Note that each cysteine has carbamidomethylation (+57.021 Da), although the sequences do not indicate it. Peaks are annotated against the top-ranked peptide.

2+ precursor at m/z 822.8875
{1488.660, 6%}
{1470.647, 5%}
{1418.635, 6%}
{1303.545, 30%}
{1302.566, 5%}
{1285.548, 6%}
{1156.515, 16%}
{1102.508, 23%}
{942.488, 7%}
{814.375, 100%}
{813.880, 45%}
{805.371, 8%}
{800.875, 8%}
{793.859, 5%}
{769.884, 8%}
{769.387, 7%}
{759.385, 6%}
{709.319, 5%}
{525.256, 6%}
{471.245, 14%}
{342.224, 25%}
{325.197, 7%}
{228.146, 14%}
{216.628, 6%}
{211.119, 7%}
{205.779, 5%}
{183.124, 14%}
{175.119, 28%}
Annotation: y(1) +R = 175.119; y(8) = 942.488; y(9) +C = 1102.508; y(11)^2 +PW[Dioxidation] = 709.319; y(12) +A = 1488.660; b(2) +RA = 228.146; b(3) +P = 325.197; b(9) = 1156.515; b(12) +SQV = 1470.647; y(10)-H2O = 1302.566; y(10)-NH3 = 1303.545; b(2)-NH3 = 211.119; b(4)-H2O = 525.256; p-H2O^2 = 813.880; p-NH3^2 = 814.375
Sequence: RAPW[Dioxidation]CHTTNSQVR
Reliability: strong
Competing matches: none
Modifications: dioxidation on W4 | Molecular formula: C67H105N25O22S | Precursor error: +1.1 ppm | Cleavages seen: 7 of 12 | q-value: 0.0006 | Protein: Plasminogen (PLG, P00747) | Position in protein: 331-343 | Species: Homo sapiens | Order not fixed by the main ion series: H6-N9, S10-V12

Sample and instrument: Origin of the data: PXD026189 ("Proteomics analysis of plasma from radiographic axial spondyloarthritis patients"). The biological source of the sample is Homo sapiens. Recorded for this sample: material: depleted plasma; treatment: adalimumab; clinical group: axial spondyloarthritis, non-responder. Protease used: trypsin. The instrument was Q Exactive HF.